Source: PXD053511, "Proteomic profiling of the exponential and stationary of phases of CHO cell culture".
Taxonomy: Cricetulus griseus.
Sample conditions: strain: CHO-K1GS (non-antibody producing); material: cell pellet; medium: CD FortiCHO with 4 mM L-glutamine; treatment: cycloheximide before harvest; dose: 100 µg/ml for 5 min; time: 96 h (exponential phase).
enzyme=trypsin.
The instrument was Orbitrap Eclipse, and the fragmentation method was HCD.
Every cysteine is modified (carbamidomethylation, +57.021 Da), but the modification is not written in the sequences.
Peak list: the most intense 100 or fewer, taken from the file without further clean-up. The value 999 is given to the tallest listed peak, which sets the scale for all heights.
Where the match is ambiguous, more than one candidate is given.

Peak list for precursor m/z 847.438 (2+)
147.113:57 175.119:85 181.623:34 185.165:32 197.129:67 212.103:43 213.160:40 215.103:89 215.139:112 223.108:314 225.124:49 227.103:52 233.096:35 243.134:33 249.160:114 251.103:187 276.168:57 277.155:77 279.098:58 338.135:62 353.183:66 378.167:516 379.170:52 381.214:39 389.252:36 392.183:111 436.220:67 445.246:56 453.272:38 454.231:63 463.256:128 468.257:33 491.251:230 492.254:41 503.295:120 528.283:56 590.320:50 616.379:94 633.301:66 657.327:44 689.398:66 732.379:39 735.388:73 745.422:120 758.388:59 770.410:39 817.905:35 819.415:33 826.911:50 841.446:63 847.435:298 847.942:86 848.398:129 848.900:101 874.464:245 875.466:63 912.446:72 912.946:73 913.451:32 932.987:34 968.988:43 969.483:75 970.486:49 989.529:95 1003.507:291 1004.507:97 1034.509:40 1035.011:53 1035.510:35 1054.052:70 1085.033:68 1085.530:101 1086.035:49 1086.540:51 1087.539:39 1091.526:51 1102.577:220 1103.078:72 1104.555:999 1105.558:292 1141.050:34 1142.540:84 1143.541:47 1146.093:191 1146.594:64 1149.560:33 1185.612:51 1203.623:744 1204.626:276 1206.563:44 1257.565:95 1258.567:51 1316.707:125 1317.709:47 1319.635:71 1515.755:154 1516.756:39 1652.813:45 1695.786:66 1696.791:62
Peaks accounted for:
175.119 → y1+ +R
276.168 → y2+ +T
389.252 → y3+ +L
503.295 → y4+ +N
616.379 → y5+ +I
745.422 → y6+ +E
874.464 → y7+ +E
1003.507 → y8+ +E
1104.555 → y9+ +T
1203.623 → y10+ +V
1316.707 → y11+ +I
215.103 → b2+ +VD
378.167 → b3+ +Y
491.251 → b4+ +I
590.320 → b5+ +V
1185.612 → y10-H2O+
463.256 → a4+
847.435 → precursor++
185.165 → internal IV-CO
197.129 → internal LT-H2O
213.160 → internal IV
215.139 → internal LT
225.124 → internal EI-H2O
243.134 → internal EI
249.160 → internal YI-CO
277.155 → internal YI
279.098 → internal DY
392.183 → internal DYI
379.170 → b3+ isotope
492.254 → b4+ isotope
847.942 → precursor++ isotope
875.466 → y7+ isotope
1004.507 → y8+ isotope
1105.558 → y9+ isotope
1204.626 → y10+ isotope
1317.709 → y11+ isotope
Peptide matches:
#1 VDYIVTEEEINLTR: 0.99
Modified residues: none; Calculated mass: 1692.8570 Da
Likely interfering peptide: SYSPELIVHPVLDSSNAVEEVEK [z=3] - y1+ 147.113, b2+ 251.103, b3+ 338.135, y6+ 732.379, y10+ 1091.526, y12+ 1319.635, y14+ 1515.755, y15+ 1652.813